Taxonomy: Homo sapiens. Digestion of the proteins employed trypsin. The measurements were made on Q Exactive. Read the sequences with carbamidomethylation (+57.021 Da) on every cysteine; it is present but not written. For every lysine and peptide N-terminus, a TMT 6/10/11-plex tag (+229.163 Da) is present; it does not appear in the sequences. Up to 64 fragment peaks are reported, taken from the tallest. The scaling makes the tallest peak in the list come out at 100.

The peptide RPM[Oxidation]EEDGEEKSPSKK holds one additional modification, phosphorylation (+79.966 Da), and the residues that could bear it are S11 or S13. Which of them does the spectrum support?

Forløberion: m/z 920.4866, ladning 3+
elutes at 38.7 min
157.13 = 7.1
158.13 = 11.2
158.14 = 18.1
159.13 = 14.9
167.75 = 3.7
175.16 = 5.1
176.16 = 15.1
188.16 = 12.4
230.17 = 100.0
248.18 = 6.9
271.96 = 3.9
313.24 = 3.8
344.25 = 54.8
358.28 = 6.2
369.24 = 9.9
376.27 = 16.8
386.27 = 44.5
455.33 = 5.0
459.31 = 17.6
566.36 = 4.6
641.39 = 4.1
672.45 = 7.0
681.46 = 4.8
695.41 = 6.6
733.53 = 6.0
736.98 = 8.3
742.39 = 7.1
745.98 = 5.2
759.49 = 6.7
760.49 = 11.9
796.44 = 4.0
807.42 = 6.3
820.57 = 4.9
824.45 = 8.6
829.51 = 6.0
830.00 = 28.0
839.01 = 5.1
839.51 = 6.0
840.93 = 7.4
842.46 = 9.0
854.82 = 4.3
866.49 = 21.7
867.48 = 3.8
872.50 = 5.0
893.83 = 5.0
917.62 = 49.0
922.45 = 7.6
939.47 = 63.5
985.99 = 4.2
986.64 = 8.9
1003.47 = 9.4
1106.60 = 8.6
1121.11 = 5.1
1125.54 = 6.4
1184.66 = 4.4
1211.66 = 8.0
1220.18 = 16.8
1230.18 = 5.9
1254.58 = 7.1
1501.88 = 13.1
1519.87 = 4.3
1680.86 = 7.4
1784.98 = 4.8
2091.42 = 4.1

y4++ at 459.31, y3 at 820.57 and y4 at 917.62: consistent with S11, not with S13. The modification is located at S11, i.e. RPM[Oxidation]EEDGEEKS[Phospho]PSKK.

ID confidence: firm
Labelled peaks:
  230.17 cleaved tag
  358.28 a1
  376.27 y1
  386.27 b1
  455.33 a2
  459.31 y4++
  566.36 b3-CH4SO
  672.45 y6-H3PO4++
  695.41 b4-CH4SO
  733.53 y2
  736.98 y7-H3PO4++
  820.57 y3
  824.45 b5-CH4SO
  830.00 y9-H3PO4++
  917.62 y4
  939.47 b6-CH4SO
  986.64 y5-H3PO4
  1003.47 b6
  1125.54 b8-CH4SO
  1254.58 b9-CH4SO